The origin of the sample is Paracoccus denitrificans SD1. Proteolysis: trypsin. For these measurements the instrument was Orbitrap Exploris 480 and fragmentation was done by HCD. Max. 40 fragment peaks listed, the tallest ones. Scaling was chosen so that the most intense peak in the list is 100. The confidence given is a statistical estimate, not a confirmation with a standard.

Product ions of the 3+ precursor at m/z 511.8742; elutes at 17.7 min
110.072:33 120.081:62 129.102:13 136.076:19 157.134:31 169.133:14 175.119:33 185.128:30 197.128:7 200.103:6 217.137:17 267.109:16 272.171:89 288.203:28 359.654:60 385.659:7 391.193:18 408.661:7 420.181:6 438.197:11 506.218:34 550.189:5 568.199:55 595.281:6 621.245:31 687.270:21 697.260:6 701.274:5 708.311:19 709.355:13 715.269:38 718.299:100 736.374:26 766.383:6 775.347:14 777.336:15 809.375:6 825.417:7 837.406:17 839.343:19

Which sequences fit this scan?
HEDADFTPDDSER
Match confidence: 99%

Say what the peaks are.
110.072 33 H immonium
120.081 62 F immonium
129.102 13 unknown
136.076 19 unknown
157.134 31 unknown
169.133 14 unknown
175.119 33 y1+
185.128 30 unknown
197.128 7 unknown
200.103 6 unknown
217.137 17 unknown
267.109 16 b2+
272.171 89 unknown
288.203 28 unknown
359.654 60 y6++
385.659 7 unknown
391.193 18 y3+
408.661 7 b7++
420.181 6 unknown
438.197 11 unknown
506.218 34 y4+
550.189 5 b5-H2O+
568.199 55 b5+
595.281 6 unknown
621.245 31 y5+
687.270 21 a6+
697.260 6 b6-H2O+
701.274 5 y6-NH3+
708.311 19 unknown
709.355 13 unknown
715.269 38 b6+
718.299 100 y6+
736.374 26 unknown
766.383 6 unknown
775.347 14 unknown
777.336 15 unknown
809.375 6 unknown
825.417 7 unknown
837.406 17 unknown
839.343 19 unknown

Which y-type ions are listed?
y1, y3, y4, y5 and y6.

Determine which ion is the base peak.
Identity of m/z 718.299: y6+ - the last 6 residues (PDDSER), charge 1+.